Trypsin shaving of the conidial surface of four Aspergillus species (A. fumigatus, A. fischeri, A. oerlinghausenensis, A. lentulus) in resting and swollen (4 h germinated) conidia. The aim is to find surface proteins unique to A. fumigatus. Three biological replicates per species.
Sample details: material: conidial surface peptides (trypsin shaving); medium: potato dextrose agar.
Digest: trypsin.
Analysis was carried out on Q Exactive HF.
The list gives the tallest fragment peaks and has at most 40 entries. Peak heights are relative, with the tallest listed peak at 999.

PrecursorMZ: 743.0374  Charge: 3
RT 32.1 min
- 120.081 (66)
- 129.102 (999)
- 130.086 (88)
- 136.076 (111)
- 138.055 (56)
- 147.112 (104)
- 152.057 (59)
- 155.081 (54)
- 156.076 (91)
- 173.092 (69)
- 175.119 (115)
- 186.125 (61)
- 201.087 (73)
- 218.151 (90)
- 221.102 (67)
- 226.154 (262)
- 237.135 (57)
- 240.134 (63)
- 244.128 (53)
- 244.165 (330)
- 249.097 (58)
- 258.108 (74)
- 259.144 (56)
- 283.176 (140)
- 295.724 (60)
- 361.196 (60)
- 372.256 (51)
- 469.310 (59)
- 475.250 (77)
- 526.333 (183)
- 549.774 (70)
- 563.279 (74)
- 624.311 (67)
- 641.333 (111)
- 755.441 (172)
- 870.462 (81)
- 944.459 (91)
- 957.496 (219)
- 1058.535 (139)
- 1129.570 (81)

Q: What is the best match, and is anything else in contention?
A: KFEVHQEEAATSDTQGPKPK
Confidence: confident

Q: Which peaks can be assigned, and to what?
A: F immonium 120.081, y1-H2O 129.102, y1-NH3 130.086, y1 147.112, int. GP 155.081, int. AT 173.092, int. EA 201.087, y2-H2O 226.154, int. VH 237.135, b4-NH3²⁺ 244.128, y2 244.165, int. QE 258.108, b2-NH3 259.144, int. GPK 283.176, y3 372.256, y4 469.310, y5 526.333, b9²⁺ 549.774, b5-NH3 624.311, b5 641.333, y7 755.441, y8 870.462, y9 957.496, y10 1058.535, y11 1129.570

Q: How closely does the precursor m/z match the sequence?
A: m/z calculated: 743.0378. Resulting error: -0.6 ppm.